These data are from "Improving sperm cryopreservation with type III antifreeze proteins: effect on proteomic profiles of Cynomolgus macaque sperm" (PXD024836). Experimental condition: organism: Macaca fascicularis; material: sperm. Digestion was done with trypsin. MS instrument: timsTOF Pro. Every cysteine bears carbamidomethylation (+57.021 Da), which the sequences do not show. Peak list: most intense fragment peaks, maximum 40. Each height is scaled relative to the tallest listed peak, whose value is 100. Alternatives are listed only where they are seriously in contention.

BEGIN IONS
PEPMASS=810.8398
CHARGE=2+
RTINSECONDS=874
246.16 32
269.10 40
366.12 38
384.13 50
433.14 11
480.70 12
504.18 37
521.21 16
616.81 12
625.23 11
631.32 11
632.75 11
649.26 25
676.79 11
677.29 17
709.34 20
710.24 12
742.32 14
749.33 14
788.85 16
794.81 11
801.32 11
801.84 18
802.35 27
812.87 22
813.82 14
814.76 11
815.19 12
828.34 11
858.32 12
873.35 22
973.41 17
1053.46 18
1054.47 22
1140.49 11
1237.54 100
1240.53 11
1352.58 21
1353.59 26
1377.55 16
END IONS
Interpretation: HMDPSGTFVQCDAR
Estimated confidence: confident
Other candidates: n/a
Modifications: only the fixed ones | Elemental formula: C66H101N21O23S2 | Mass error: -10.5 ppm | Share of listed intensity explained: 68% | Bonds covered: 10 of 13 | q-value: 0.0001 | Observed mass: 1619.665 Da | Specificity: one end was not made by the enzyme
Peak labels:
m/z 246.16: y2
m/z 269.10: b2
m/z 366.12: b3-H2O
m/z 384.13: b3
m/z 504.18: y4-NH3
m/z 521.21: y4
m/z 625.23: b6
m/z 649.26: y5
m/z 676.79: y12^2
m/z 677.29: y12^2 isotope
m/z 742.32: y13^2
m/z 801.84: parent-H2O^2
m/z 802.35: parent-H2O^2 isotope
m/z 873.35: b8
m/z 1053.46: y9
m/z 1054.47: y9 isotope
m/z 1140.49: y10
m/z 1237.54: y11
m/z 1352.58: y12
m/z 1353.59: y12 isotope